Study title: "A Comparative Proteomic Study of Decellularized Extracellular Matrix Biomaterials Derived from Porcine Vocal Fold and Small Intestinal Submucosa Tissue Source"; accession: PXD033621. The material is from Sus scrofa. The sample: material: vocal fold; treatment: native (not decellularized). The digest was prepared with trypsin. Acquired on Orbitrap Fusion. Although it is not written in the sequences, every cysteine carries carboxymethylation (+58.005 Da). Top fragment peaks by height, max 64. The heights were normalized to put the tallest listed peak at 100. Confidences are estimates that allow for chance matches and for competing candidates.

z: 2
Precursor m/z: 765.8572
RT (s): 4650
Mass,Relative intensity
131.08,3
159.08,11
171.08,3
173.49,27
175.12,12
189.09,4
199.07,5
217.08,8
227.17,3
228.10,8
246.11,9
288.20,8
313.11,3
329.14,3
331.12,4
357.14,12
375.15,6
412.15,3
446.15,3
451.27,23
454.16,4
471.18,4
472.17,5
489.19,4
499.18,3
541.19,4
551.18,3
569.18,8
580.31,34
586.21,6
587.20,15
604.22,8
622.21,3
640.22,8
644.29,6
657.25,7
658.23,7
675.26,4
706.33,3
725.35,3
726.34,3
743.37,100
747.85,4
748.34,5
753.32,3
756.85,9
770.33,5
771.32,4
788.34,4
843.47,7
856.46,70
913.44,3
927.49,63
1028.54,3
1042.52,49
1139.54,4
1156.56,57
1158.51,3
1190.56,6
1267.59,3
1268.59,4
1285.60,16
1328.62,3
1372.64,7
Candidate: TGSENDALYEYLR, 99%
Modifications: none
Molecular formula: C66H99N17O25
Precursor error: +0.0 ppm
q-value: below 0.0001
Species: Sus scrofa
Neutral mass: 1529.700 Da
Residues the ladder does not order: T1-G2
Annotated peaks: {"175.12": "y(1)", "288.20": "y(2)", "451.27": "y(3)", "580.31": "y(4)", "743.37": "y(5)", "856.46": "y(6)", "927.49": "y(7)", "1042.52": "y(8)", "1156.56": "y(9)", "1285.60": "y(10)", "1372.64": "y(11)", "159.08": "b(2)", "246.11": "b(3)", "375.15": "b(4)", "489.19": "b(5)", "604.22": "b(6)", "675.26": "b(7)", "788.34": "b(8)", "1139.54": "y(9)-NH3", "1267.59": "y(10)-H2O", "706.33": "y(12)-H2O^2+", "228.10": "b(3)-H2O", "357.14": "b(4)-H2O", "471.18": "b(5)-H2O", "472.17": "b(5)-NH3", "586.21": "b(6)-H2O", "587.20": "b(6)-NH3", "657.25": "b(7)-H2O", "658.23": "b(7)-NH3", "770.33": "b(8)-H2O", "771.32": "b(8)-NH3", "131.08": "a(2)", "756.85": "prec-H2O^2+", "189.09": "int SE-CO", "199.07": "int SE-H2O", "217.08": "int SE", "313.11": "int SEN-H2O", "331.12": "int SEN", "446.15": "int SEND", "1268.59": "y(10)-H2O M+1"}